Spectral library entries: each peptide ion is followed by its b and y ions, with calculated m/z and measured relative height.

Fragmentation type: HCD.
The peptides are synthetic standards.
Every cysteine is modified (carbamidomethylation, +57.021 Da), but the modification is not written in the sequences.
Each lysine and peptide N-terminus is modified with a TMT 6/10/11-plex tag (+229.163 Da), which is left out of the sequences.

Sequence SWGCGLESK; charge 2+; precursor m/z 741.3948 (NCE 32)
[317.202,100] <b1>
[376.276,44] <y1>
[461.747,2] <y6++>
[463.308,99] <y2>
[503.282,51] <b2>
[560.303,30] <b3>
[583.297,4] <y8++>
[592.350,52] <y3>
[705.434,19] <y4>
[720.334,30] <b4>
[762.456,53] <y5>
[777.355,30] <b5>
[890.439,39] <b6>
[922.487,31] <y6>
[979.508,88] <y7>
[1019.482,64] <b7>
[1106.514,21] <b8>
[1165.587,60] <y8>

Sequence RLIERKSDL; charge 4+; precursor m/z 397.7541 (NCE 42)
[132.102,41] <y1>
[193.639,100] <b1++>
[247.129,12] <y2>
[250.181,17] <b2++>
[299.866,17] <b5+++>
[306.723,30] <b3++>
[334.161,1] <y3>
[371.245,65] <b4++>
[386.271,25] <b1>
[418.952,5] <b6+++>
[424.264,10] <y5++>
[449.295,33] <b5++>
[486.305,3] <b8+++>
[488.785,46] <y6++>
[499.355,6] <b2>
[545.327,35] <y7++>
[601.869,11] <y8++>
[612.439,3] <b3>
[691.419,4] <y4>
[741.482,10] <b4>
[897.583,7] <b5>

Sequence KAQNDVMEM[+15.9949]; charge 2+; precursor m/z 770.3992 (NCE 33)
[166.053,14] <y1>
[295.096,6] <y2>
[426.136,6] <y3>
[450.787,4] <b4++>
[508.300,100] <b5++>
[557.835,52] <b6++>
[587.428,6] <b1>
[623.355,45] <b7++>
[658.465,2] <b2>
[687.876,52] <b8++>
[786.524,2] <b3>
[900.567,2] <b4>
[1015.594,13] <b5>
[1114.662,8] <b6>
[1245.703,6] <b7>
[1374.745,2] <b8>

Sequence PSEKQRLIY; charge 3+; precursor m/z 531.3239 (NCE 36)
[182.081,42] <y1>
[295.165,13] <y2>
[414.255,17] <b2>
[450.781,100] <b4++>
[514.811,43] <b5++>
[525.337,32] <y6++>
[543.298,30] <b3>
[589.858,12] <y7++>
[633.374,13] <y8++>
[649.403,10] <b7++>
[692.409,12] <y5>
[1265.741,12] <y8>

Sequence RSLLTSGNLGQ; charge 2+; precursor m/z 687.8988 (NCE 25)
[204.098,33] <y2>
[529.811,67] <b8++>
[586.353,100] <b9++>
[614.864,100] <b10++>

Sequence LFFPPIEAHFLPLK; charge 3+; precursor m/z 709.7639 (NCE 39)
[293.710,3] <y3++>
[343.254,9] <b1>
[376.276,43] <y1>
[489.360,11] <y2>
[490.323,14] <b2>
[492.316,3] <y6++>
[586.413,100] <y3>
[637.391,53] <b3>
[641.363,21] <b9++>
[699.497,33] <y4>
[714.898,10] <b10++>
[734.444,5] <b4>
[745.950,6] <y11++>
[771.440,2] <b11++>
[846.565,15] <y5>
[944.581,7] <b6>
[983.624,2] <y6>
[1073.623,10] <b7>
[1144.660,22] <b8>

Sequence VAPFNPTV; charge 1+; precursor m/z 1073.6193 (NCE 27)
[219.134,2] <y2>
[316.187,12] <y3>
[329.239,30] <b1>
[400.276,100] <b2>
[497.328,4] <b3>
[644.397,21] <b4>
[674.351,24] <y6>
[745.388,21] <y7>
[758.440,58] <b5>
[855.493,2] <b6>
[956.540,3] <b7>

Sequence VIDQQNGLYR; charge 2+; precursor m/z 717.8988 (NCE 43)
[175.119,100] <y1>
[329.239,69] <b1>
[338.182,8] <y2>
[442.323,25] <b2>
[497.241,4] <y8++>
[508.288,10] <y4>
[557.350,57] <b3>
[622.331,4] <y5>
[685.408,20] <b4>
[750.389,5] <y6>
[813.467,10] <b5>
[878.448,49] <y7>
[927.510,10] <b6>
[984.531,14] <b7>
[993.475,5] <y8>
[1106.559,16] <y9>

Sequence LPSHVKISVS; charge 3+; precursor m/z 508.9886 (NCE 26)
[332.703,100] <b4++>
[382.237,38] <b5++>
[527.339,38] <b3>
[560.866,63] <b6++>
[617.408,12] <b7++>
[664.398,25] <b4>
[762.492,63] <y5>
[861.561,38] <y6>

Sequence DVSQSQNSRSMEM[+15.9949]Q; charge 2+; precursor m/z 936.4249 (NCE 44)
[147.076,12] <y1>
[294.112,2] <y2>
[345.197,100] <b1>
[444.266,28] <b2>
[531.298,23] <b3>
[616.315,6] <b9++>
[659.356,22] <b4>
[659.831,4] <b10++>
[725.351,4] <b11++>
[746.388,14] <b5>
[789.873,4] <b12++>
[874.447,11] <b6>
[988.490,7] <b7>
[1075.522,4] <b8>